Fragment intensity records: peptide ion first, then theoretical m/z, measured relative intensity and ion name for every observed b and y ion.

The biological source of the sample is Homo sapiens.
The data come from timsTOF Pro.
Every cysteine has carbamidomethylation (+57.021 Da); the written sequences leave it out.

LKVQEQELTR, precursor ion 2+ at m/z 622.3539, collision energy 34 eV
- m=242.186 i=56 b2
- m=276.167 i=54 y2
- m=341.255 i=49 b3
- m=389.251 i=33 y3
- m=469.313 i=20 b4
- m=518.293 i=29 y4
- m=598.356 i=15 b5
- m=646.352 i=47 y5
- m=726.414 i=22 b6
- m=775.394 i=37 y6
- m=855.457 i=7 b7
- m=903.453 i=74 y7
- m=1002.521 i=100 y8
- m=1130.616 i=44 y9

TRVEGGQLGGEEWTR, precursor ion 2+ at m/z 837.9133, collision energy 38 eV
- m=462.246 i=100 y3
- m=486.267 i=45 b4
- m=543.289 i=100 b5
- m=591.289 i=78 y4
- m=728.369 i=18 b7
- m=947.458 i=36 y8
- m=955.496 i=44 b10
- m=1084.538 i=42 b11
- m=1189.560 i=69 y11
- m=1213.581 i=76 b12

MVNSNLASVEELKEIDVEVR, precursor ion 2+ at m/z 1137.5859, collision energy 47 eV
- m=274.187 i=49 y2
- m=403.230 i=21 y3
- m=432.191 i=19 b4
- m=502.298 i=70 y4
- m=546.234 i=89 b5
- m=617.325 i=57 y5
- m=659.318 i=81 b6
- m=730.355 i=62 b7
- m=730.409 i=87 y6
- m=859.452 i=74 y7
- m=916.456 i=53 b9
- m=987.547 i=91 y8
- m=1045.498 i=23 b10
- m=1100.631 i=53 y9
- m=1358.716 i=100 y11
- m=1457.785 i=89 y12
- m=1544.762 i=55 b14
- m=1657.847 i=19 b15

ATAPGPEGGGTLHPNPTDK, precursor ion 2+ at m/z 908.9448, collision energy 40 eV
- m=460.240 i=76 y4
- m=574.283 i=100 y5
- m=624.299 i=19 b7
- m=671.336 i=39 y6
- m=681.320 i=20 b8
- m=808.395 i=61 y7
- m=1146.554 i=19 b13
- m=1193.591 i=59 y12
- m=1419.686 i=20 y14
- m=1476.708 i=24 y15

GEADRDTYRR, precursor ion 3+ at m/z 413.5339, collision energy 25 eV
- m=187.071 i=6 b2
- m=247.645 i=11 y3^2
- m=258.108 i=6 b3
- m=265.122 i=8 b5^2
- m=298.169 i=100 y4^2
- m=331.220 i=3 y2
- m=355.683 i=40 y5^2
- m=373.135 i=10 b4
- m=373.159 i=8 b7^2
- m=433.733 i=8 y6^2
- m=491.247 i=7 y7^2
- m=494.283 i=13 y3
- m=526.765 i=19 y8^2
- m=529.237 i=21 b5
- m=532.741 i=17 b9^2
- m=591.286 i=8 y9^2
- m=595.331 i=9 y4
- m=644.263 i=75 b6
- m=710.358 i=11 y5
- m=745.311 i=1 b7
- m=908.374 i=7 b8

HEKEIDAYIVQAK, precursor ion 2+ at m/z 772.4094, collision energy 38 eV
- m=218.150 i=34 y2
- m=267.109 i=96 b2
- m=346.208 i=66 y3
- m=445.277 i=100 y4
- m=524.246 i=70 b4
- m=637.330 i=62 b5
- m=823.394 i=14 b7
- m=907.488 i=31 y8
- m=1020.572 i=13 y9
- m=1149.615 i=14 y10
- m=1277.710 i=58 y11

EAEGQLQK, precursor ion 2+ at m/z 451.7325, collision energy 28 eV
- m=275.171 i=54 y2
- m=388.255 i=26 y3
- m=515.210 i=38 b5
- m=516.314 i=34 y4
- m=573.336 i=89 y5
- m=702.378 i=100 y6
- m=773.415 i=46 y7

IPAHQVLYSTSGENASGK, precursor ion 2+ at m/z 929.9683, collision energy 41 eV
- m=211.144 i=20 b2
- m=291.166 i=99 y3
- m=362.203 i=64 y4
- m=419.240 i=77 b4
- m=476.246 i=81 y5
- m=547.299 i=89 b5
- m=605.289 i=67 y6
- m=646.367 i=100 b6
- m=662.310 i=42 y7
- m=749.342 i=90 y8
- m=759.451 i=37 b7
- m=850.390 i=40 y9
- m=922.515 i=37 b8
- m=937.422 i=55 y10
- m=1009.547 i=34 b9
- m=1100.485 i=36 y11
- m=1110.594 i=39 b10
- m=1197.626 i=10 b11
- m=1213.570 i=55 y12
- m=1312.638 i=44 y13
- m=1383.690 i=39 b13
- m=1440.697 i=25 y14

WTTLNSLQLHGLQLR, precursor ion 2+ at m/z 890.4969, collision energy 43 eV
- m=288.134 i=15 b2
- m=288.203 i=20 y2
- m=389.182 i=14 b3
- m=416.262 i=49 y3
- m=502.266 i=30 b4
- m=529.346 i=33 y4
- m=586.367 i=100 y5
- m=616.309 i=7 b5
- m=703.341 i=13 b6
- m=723.426 i=82 y6
- m=816.425 i=16 b7
- m=836.510 i=27 y7
- m=944.484 i=12 b8
- m=964.569 i=29 y8
- m=1057.568 i=3 b9
- m=1077.653 i=17 y9
- m=1164.685 i=18 y10
- m=1194.627 i=10 b10
- m=1251.648 i=8 b11
- m=1278.728 i=11 y11
- m=1364.732 i=4 b12
- m=1391.812 i=11 y12
- m=1492.791 i=13 b13
- m=1492.859 i=3 y13